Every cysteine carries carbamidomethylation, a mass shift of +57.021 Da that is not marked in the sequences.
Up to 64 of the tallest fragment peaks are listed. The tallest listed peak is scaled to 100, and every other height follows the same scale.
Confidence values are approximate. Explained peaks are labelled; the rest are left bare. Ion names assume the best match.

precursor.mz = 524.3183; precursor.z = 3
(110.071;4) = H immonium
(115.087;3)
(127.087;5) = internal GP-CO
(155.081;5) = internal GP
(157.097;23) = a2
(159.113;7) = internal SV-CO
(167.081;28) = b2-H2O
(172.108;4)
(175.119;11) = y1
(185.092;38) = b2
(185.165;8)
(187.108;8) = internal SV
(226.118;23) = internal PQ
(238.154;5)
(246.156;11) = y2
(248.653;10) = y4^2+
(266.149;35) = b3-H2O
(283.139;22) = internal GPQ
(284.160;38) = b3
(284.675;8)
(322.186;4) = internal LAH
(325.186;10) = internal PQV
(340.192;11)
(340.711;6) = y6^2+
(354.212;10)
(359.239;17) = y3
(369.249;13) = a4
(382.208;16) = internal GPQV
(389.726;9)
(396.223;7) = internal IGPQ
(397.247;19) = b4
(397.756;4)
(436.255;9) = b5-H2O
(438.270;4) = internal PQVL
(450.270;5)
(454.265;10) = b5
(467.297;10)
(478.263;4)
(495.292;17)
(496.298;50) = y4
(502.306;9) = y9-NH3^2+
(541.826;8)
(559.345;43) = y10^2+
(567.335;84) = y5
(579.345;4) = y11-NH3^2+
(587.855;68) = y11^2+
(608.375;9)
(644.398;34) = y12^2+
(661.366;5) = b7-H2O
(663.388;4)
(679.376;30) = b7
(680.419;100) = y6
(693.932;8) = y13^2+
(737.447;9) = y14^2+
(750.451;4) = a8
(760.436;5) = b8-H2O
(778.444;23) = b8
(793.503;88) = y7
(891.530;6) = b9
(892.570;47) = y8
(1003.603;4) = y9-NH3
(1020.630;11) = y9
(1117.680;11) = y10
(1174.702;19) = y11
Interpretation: PSVIGPQVLLAHLAR - 99%
Chemical formula: C72H123N21O18
Calculated mass: 1569.9355 Da
Error: -1.5 ppm
Order taken from the database: none

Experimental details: The sample was sourced from Homo sapiens. Frag. method: HCD.